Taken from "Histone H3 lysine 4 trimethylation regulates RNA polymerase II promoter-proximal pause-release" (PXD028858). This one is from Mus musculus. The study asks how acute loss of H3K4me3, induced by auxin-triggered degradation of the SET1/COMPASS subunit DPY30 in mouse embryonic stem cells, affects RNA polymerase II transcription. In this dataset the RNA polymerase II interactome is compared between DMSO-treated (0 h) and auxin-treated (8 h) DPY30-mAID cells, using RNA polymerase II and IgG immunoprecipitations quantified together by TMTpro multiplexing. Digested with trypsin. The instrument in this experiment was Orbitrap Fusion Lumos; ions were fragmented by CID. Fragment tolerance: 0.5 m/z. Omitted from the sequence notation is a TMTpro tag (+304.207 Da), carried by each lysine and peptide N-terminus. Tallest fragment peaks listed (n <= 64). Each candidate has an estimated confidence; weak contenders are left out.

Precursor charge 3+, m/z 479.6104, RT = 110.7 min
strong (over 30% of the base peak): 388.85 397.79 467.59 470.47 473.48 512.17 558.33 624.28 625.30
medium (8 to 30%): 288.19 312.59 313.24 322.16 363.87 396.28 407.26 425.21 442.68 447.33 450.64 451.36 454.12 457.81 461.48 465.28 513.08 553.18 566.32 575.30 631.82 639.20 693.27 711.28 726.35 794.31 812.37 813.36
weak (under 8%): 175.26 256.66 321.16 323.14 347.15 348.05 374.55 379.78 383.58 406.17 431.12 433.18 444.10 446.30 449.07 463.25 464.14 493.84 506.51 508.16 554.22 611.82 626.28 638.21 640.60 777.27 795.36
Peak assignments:
y2+ +LR 288.19
y3+ +H 425.21
y4+ +S 512.17
y4++ 256.66
y5+ +L 625.30
y5++ 313.24
y6+ +T 726.35
y6++ 363.87
y8++ +AS 442.68
b1+ +T 406.17
b2+ +F 553.18
b3+ +A 624.28
b4+ +S 711.28
b5+ +T 812.37
b6++ +L 463.25
b8++ +SH 575.30
b9++ +L 631.82
b4-H2O+ 693.27
b5-H2O++ 397.79
b8-H2O++ 566.32
parent-H2O+++ 473.48
y4+ isotope 513.08
b2+ isotope 554.22
y5+ isotope 626.28
Proposed peptide: TFASTLSHLR
Confidence: 99%
Mods: only the fixed ones; Molecular formula: C58[13C]7H106N16[15N]2O18; Calculated mass: 1435.8108 Da; Explained intensity: 46%; Backbone bonds with an ion: 9 of 9; Measured neutral mass: 1435.809 Da; Cleavage: one end was not made by the enzyme